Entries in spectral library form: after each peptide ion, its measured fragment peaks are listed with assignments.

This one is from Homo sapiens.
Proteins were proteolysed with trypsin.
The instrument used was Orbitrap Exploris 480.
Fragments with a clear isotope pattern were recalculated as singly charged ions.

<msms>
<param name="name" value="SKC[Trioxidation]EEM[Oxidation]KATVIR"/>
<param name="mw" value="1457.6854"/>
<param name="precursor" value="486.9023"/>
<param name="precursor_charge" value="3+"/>
<moz>116.070 126.091 129.102 130.086 136.062 136.076 141.066 147.113 152.057 155.082 171.113 175.108 175.119 178.053 185.092 198.124 203.103 209.104 216.134 250.119 254.150 271.177 276.138 288.203 294.659 335.717 385.748 387.272 410.088 414.198 416.156 418.676 436.893 450.269 457.225 480.250 496.781 514.791 537.786 541.345 559.355 581.282 588.312 590.288 628.830 656.335 664.370 673.285 687.452 699.375 770.490 772.253 772.352 834.487 871.415 881.519 945.516 963.529 1010.561 1056.554 1092.572 1143.567 1201.617 1329.678</moz>
<rel>2 5 100 5 4 4 3 2 5 3 5 5 20 9 2 5 4 7 18 3 3 4 3 9 2 3 6 15 3 5 3 3 2 3 5 6 4 4 6 3 46 4 2 4 6 3 4 4 19 2 3 4 8 13 3 12 13 7 13 5 6 7 11 16</rel>
<ann>"" "" "" "" "" "" "" "" "" "" "" "" "y1" "" "" "b2-H2O" "" "" "b2" "" "" "y2-NH3" "" "y2" "" "y6-NH3²⁺" "" "y3" "int(C[Trioxidation]EE)" "" "" "" "" "" "" "" "" "" "y9-H2O²⁺" "y5-H2O" "y5" "" "" "" "" "" "" "" "y6" "" "y7-CH4SO" "b6" "" "y7" "" "" "y8-H2O" "y8" "" "" "y9" "" "" ""</ann>
</msms>
Probability correct: 0.90

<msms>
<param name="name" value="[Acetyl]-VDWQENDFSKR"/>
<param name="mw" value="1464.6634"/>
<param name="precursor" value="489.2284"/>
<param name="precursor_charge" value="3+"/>
<moz>110.071 114.091 120.080 129.102 130.065 132.080 136.075 142.122 152.107 159.091 170.060 175.119 183.112 187.086 187.144 215.139 221.128 229.118 233.164 249.123 257.111 261.159 274.118 296.175 297.179 298.118 302.113 313.176 322.187 325.173 362.207 371.203 390.245 400.983 418.994 450.281 454.253 471.279 471.795 503.239 537.314 565.309 567.324 625.340 652.340 693.405 730.387 749.357 766.382 821.460 877.412 892.498 895.425 975.554 989.436 991.567 1006.459 1023.483 1104.649 1192.533 1209.561 1251.717 1324.592 1352.765</moz>
<rel>13 100 46 13 19 9 15 14 8 58 17 32 9 8 27 13 14 12 19 16 23 22 21 8 16 10 8 12 9 10 9 9 21 11 16 29 10 44 9 15 37 14 9 11 19 13 12 9 32 17 12 68 45 15 8 61 57 29 33 9 9 43 9 33</rel>
<ann>"" "a1" "imm(F)" "" "" "" "" "" "" "imm(W)" "" "y1" "" "" "" "" "" "a2" "" "" "b2" "" "int(DW-CO)" "" "" "" "int(DW)" "" "" "" "" "" "y3" "" "" "" "" "" "" "y8-H2O²⁺" "y4" "" "" "" "y5" "" "" "y6-NH3" "y6" "" "y7-H2O" "" "y7" "" "" "" "y8-NH3" "y8" "" "y9-NH3" "y9" "" "y10" ""</ann>
</msms>
Probability correct: 0.85